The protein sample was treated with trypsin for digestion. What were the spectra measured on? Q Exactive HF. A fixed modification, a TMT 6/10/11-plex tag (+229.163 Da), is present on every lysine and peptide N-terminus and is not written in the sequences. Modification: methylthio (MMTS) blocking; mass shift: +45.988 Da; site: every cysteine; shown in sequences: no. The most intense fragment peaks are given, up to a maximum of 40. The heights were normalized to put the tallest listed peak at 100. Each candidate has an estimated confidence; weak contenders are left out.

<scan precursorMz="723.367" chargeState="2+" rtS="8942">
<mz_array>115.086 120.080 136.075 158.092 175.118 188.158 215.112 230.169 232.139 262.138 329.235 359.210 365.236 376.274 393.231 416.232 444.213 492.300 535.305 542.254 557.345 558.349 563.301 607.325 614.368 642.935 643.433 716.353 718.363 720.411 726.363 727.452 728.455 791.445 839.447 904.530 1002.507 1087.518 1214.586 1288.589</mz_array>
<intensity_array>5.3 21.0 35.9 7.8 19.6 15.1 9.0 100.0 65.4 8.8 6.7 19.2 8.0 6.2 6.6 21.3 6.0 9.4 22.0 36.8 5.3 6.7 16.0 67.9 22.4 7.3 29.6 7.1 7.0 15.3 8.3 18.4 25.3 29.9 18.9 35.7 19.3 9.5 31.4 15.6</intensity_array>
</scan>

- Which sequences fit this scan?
    EGFYLYPDGR, 0.99

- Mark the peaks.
  y1 = 175.118, y2 = 232.139, y4 = 444.213, y9 = 1087.518, b1 = 359.210, b2 = 416.232, b3 = 563.301, b4 = 726.363, b5 = 839.447, b6 = 1002.507, b8 = 1214.586, y1-NH3 = 158.092, y2-NH3 = 215.112, a3 = 535.305, imm F = 120.080, imm Y = 136.075, cleaved tag = 230.169

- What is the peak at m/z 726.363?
  The identity of the m/z 726.363 peak is b4: the first 4 residues (EGFY), charge 1+.